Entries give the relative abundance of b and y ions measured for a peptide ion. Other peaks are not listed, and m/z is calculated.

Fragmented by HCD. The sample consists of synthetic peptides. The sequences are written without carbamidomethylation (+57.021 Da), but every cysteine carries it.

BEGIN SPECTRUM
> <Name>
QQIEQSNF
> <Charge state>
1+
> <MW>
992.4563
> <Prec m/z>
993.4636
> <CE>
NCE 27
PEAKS
257.124(100) <b2>
280.129(16) <y2>
367.161(18) <y3>
370.208(70) <b3>
495.220(46) <y4>
499.251(90) <b4>
624.262(28) <y5>
627.310(46) <b5>
714.342(36) <b6>
737.346(32) <y6>
828.385(20) <b7>
END SPECTRUM

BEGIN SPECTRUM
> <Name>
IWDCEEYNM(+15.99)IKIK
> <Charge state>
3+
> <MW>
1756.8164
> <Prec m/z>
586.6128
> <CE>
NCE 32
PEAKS
147.113(100) <y1>
260.197(73) <y2>
300.171(50) <b2>
381.731(8) <y6++>
388.292(44) <y3>
415.198(19) <b3>
463.262(37) <y7++>
501.376(25) <y4>
592.305(14) <y9++>
648.411(16) <y5>
672.320(57) <y10++>
729.834(96) <y11++>
762.454(38) <y6>
822.873(49) <y12++>
925.518(52) <y7>
1054.560(39) <y8>
1183.603(26) <y9>
1343.633(10) <y10>
END SPECTRUM

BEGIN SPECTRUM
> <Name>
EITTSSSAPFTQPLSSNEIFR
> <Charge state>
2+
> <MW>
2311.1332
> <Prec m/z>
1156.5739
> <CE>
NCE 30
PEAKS
175.119(3) <y1>
243.134(4) <b2>
322.187(4) <y2>
344.182(4) <b3>
435.271(4) <y3>
445.229(2) <b4>
532.261(3) <b5>
564.314(2) <y4>
678.357(3) <y5>
706.325(2) <b7>
765.389(7) <y6>
768.396(9) <y13++>
777.362(4) <b8>
803.915(2) <y14++>
852.421(10) <y7>
965.505(2) <y8>
1062.558(70) <y9>
1190.616(12) <y10>
1291.664(11) <y11>
1438.733(4) <y12>
1535.785(100) <y13>
1606.822(13) <y14>
1693.854(10) <y15>
1780.886(6) <y16>
1867.918(3) <y17>
1968.966(1) <y18>
END SPECTRUM

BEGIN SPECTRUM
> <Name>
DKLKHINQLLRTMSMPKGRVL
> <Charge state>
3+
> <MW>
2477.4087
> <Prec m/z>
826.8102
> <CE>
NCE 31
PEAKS
244.129(24) <b2>
357.213(26) <b3>
444.293(2) <y4>
485.308(12) <b4>
622.367(2) <b5>
638.355(5) <y11++>
669.441(10) <y6>
680.415(3) <b11++>
694.897(3) <y12++>
735.451(5) <b6>
751.439(6) <y13++>
796.459(3) <b13++>
800.481(4) <y7>
815.468(10) <y14++>
839.975(2) <b14++>
872.490(30) <y15++>
887.513(5) <y8>
905.495(4) <b15++>
929.032(41) <y16++>
997.561(100) <y17++>
1018.554(2) <y9>
1061.609(37) <y18++>
1118.151(12) <y19++>
1119.601(5) <y10>
END SPECTRUM

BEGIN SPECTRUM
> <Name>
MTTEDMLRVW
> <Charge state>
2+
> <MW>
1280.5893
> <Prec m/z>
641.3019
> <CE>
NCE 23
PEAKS
205.097(71) <y1>
233.095(56) <b2>
304.166(36) <y2>
334.143(3) <b3>
460.267(36) <y3>
463.186(10) <b4>
474.734(1) <y7++>
489.723(23) <b8++>
525.258(39) <y8++>
539.257(21) <b9++>
573.351(25) <y4>
575.782(12) <y9++>
578.213(13) <b5>
704.391(21) <y5>
709.253(6) <b6>
819.418(56) <y6>
822.337(9) <b7>
948.461(35) <y7>
978.438(39) <b8>
1049.508(100) <y8>
1077.507(51) <b9>
1150.556(27) <y9>
END SPECTRUM

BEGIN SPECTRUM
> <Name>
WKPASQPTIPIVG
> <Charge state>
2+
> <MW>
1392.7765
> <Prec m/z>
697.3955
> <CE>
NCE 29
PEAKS
175.108(38) <y2>
288.192(4) <y3>
315.182(23) <b2>
385.245(100) <y4>
398.211(2) <b7++>
412.234(6) <b3>
448.735(4) <b8++>
483.271(3) <b4>
505.277(3) <b9++>
553.803(20) <b10++>
570.303(2) <b5>
610.345(8) <b11++>
659.880(2) <b12++>
696.429(7) <y7>
698.362(18) <b6>
795.415(3) <b7>
896.462(7) <b8>
1009.547(90) <b9>
1079.609(7) <y11>
1219.683(30) <b11>
END SPECTRUM